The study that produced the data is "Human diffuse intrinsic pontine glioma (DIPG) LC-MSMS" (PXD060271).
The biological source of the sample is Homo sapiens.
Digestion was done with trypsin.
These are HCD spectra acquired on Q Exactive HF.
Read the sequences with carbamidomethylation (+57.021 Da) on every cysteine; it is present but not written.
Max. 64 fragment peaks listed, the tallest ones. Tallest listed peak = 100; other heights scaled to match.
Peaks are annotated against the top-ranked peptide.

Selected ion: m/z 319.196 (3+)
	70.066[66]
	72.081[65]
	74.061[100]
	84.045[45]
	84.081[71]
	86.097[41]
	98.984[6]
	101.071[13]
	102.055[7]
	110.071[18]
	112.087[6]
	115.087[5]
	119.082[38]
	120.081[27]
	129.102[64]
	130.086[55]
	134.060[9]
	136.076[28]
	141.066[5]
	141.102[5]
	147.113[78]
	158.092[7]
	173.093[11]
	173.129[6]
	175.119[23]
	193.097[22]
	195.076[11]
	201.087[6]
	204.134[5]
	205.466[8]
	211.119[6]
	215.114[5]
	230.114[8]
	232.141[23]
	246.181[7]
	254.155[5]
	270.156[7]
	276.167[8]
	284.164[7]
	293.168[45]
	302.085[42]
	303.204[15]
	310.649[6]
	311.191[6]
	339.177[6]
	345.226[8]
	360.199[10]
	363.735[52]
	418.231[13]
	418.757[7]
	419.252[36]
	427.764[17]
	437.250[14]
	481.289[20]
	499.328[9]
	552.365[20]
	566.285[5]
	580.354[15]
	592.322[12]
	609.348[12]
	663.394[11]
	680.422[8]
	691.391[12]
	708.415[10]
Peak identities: {"y(1) +K": 147.113, "y(1)++": 74.061, "y(2) +V": 246.181, "y(3) +G": 303.204, "y(5) +PV": 499.328, "y(7)++ +AR": 363.735, "y(8)++ +Q": 427.764, "b(2) +TQ": 230.114, "y(1)-H2O": 129.102, "y(1)-NH3": 130.086, "y(8)-NH3++": 419.252, "P immonium": 70.066, "V immonium": 72.081, "Q-NH3 immonium": 84.045, "K-NH3 immonium": 84.081, "Q immonium": 101.071, "R-NH3 immonium": 112.087}
Possible sequences:
* TQARPVGVK: 99%
Elemental formula: C41H74N14O12
Backbone bonds with an ion: 6 of 8
Source protein: Activator of 90 kDa heat shock protein ATPase homolog 1 (AHSA1, O95433)
Location: 195-203